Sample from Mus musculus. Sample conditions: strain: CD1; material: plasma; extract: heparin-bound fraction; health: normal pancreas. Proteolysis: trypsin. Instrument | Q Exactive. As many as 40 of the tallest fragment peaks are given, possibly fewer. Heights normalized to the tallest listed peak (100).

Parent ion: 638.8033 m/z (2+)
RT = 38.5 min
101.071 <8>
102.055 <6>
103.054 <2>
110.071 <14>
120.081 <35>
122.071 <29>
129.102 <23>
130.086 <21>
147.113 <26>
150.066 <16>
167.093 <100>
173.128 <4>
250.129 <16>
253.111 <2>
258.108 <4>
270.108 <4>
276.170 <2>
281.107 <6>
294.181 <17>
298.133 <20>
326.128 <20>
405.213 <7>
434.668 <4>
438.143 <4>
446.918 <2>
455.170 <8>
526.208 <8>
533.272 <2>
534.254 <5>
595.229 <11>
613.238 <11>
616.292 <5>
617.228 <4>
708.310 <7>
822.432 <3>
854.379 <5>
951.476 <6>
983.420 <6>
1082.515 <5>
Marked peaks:
y1 +K	147.113
y2 +F	294.181
y7	822.432
y8 +E	951.476
y9 +M	1082.515
b2 +(cam)-HM	326.128
b3 +E	455.170
b4 +A	526.208
b5 +S	613.238
b7 +LQ	854.379
b8 +E	983.420
y1-H2O	129.102
y1-NH3	130.086
y2-H2O	276.170
y3-H2O	405.213
y4-H2O	533.272
y4-NH3	534.254
b5-H2O	595.229
b6-H2O	708.310
a1	167.093
a2	298.133
int(QE)	258.108
Imm-Q	101.071
Imm-E	102.055
Imm-H	110.071
Imm-F	120.081
Best candidate: (cam)-HMEASLQEFK
Certainty: about even
Other contenders: H(cam)MEASLQEFK - about even
The peaks do not settle the modification site.
Organism: Mus musculus
Measured neutral mass: 1275.592 Da